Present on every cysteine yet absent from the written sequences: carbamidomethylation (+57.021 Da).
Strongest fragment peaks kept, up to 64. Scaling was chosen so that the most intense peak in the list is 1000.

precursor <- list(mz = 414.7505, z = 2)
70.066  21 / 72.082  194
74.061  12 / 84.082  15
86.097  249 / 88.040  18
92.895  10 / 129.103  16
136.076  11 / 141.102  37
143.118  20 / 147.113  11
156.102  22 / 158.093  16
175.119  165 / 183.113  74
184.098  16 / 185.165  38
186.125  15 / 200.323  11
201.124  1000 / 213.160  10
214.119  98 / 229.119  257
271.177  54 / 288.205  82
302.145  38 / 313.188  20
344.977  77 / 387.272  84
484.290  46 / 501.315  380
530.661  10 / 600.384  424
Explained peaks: 175.119 y1 +R | 288.205 y2 +L | 387.272 y3 +V | 501.315 y4 +N | 600.384 y5 +V | 229.119 b2 +DL | 158.093 y1-NH3 | 271.177 y2-NH3 | 484.290 y4-NH3 | 88.040 a1 | 201.124 a2 | 185.165 int LV-CO | 186.125 int VN-CO | 213.160 int LV | 214.119 int VN | 313.188 int VNV | 72.082 immonium V | 86.097 immonium L/I
Potential peptides:
* DLVNVLR 99%
Modified residues: none
Formula: C36H65N11O11
Backbone bonds with an ion: 5 of 6
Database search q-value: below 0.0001
Protein: RNA helicase (BJF96_g1874, A0A2J8EDI3)
Order not shown by the fragments: D1-L2

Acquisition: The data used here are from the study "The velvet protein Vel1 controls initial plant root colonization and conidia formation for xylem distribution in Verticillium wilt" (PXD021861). Sample organism: Verticillium dahliae JR2. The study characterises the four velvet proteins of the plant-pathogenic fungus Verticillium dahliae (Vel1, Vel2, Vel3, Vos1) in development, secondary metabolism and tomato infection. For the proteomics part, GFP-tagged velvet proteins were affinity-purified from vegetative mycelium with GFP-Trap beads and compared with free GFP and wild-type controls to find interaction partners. Conditions of this sample: strain: JR2; material: mycelium; medium: potato dextrose medium; time: 72 h growth; extract: GFP-Trap affinity pull-down. Cleavage enzyme: trypsin. The instrument in this experiment was Q Exactive HF. Fragment peaks have been charge-reduced to 1+ wherever their charge could be determined.